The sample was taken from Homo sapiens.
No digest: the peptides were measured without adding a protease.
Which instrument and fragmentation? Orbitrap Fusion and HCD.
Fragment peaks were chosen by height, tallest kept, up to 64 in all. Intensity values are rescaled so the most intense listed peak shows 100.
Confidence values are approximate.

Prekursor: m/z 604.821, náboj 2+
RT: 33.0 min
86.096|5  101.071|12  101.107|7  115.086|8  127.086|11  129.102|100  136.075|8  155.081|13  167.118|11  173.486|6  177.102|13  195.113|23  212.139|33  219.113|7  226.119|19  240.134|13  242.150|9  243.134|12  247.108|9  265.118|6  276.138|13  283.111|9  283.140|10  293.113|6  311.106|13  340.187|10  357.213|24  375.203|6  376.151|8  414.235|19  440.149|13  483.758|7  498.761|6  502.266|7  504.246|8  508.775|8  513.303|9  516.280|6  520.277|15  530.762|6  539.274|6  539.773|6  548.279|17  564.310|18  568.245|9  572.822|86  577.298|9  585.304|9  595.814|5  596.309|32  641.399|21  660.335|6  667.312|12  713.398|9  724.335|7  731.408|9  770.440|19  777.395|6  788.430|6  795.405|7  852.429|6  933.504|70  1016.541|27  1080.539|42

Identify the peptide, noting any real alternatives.
1. KM(ox)YEKVGPQL - 0.99

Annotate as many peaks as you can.
86.10 (Imm-L/I), 101.07 (Imm-Q), 101.11 (a1), 136.08 (Imm-Y), 212.14 (b2-CH4SO), 242.15 (y2-H2O), 243.13 (y2-NH3), 276.14 (b2), 283.14 (int GPQ), 340.19 (y3-NH3), 357.21 (y3), 375.20 (b3-CH4SO), 414.24 (y4), 440.15 (int M(ox)YE), 504.25 (b4-CH4SO), 513.30 (y5), 520.28 (int YEKV), 530.76 (b9-NH3^2), 539.27 (b9^2), 539.77 (b9^2+i), 568.25 (b4), 572.82 (p-CH4SO^2), 595.81 (p-H2O^2), 596.31 (p-NH3^2), 641.40 (y6), 731.41 (b6-CH4SO), 770.44 (y7), 777.40 (b6-H2O), 788.43 (b7-CH4SO), 795.41 (b6), 852.43 (b7), 933.50 (y8), 1016.54 (y9-CH4SO), 1080.54 (y9)

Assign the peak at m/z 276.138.
The ion at m/z 276.138 is b2, corresponding to the first 2 residues (KM), charge 1+.

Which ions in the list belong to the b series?
b2, b4, b6, b7 and b9.